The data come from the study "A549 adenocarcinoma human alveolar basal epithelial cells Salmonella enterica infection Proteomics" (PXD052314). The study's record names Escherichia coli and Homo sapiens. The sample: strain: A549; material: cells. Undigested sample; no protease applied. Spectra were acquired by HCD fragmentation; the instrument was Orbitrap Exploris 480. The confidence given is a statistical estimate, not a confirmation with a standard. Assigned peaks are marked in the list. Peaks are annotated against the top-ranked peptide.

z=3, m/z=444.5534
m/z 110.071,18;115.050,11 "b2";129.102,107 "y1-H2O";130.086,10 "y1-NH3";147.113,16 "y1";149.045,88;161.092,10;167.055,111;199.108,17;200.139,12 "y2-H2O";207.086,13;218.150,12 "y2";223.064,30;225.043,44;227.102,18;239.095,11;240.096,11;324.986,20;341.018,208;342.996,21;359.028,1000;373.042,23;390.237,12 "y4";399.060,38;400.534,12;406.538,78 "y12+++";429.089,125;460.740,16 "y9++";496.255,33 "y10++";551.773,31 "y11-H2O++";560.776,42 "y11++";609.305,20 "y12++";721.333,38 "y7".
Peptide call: GGPEAAKSDETAAK [high]
Modified residues: none; Chemical formula: C54H90N16O23; Calculated mass: 1330.6365 Da; Mass error: +1.4 ppm; Bonds covered: 8 of 13; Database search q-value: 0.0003